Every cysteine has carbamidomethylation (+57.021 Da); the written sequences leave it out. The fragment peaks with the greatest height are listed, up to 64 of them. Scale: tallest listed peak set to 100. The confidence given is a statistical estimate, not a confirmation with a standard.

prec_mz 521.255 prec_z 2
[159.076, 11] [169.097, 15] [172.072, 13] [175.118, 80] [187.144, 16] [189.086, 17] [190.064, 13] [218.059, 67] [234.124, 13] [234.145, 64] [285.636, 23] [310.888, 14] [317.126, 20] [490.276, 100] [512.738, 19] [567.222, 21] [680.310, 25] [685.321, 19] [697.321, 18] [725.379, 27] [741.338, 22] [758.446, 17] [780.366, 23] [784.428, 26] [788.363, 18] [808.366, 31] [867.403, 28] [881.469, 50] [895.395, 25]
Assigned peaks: {"y2 +SK": 234.145, "y6": 725.379, "y8 +GV": 881.469, "b2 +CG": 218.059, "b3 +V": 317.126, "b5 +E[Cation:Na]V": 567.222, "b6 +I": 680.310, "b7 +Q": 808.366, "b8 +S": 895.395, "a2": 190.064, "a7": 780.366, "a8": 867.403, "parent-NH3++": 512.738}
Proposed peptides:
#1 CGVEVIQSK, carrying a sodium ion in place of a proton (+21.982 Da) at an undetermined site	0.90

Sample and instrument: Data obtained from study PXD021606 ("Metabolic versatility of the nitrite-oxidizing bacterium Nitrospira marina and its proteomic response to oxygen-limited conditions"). The sample was obtained from Nitrospira marina Nb-295. Recorded for this sample: strain: Nb-295; material: cells. Peptides were generated by digestion with trypsin. The instrument in this experiment was Q Exactive.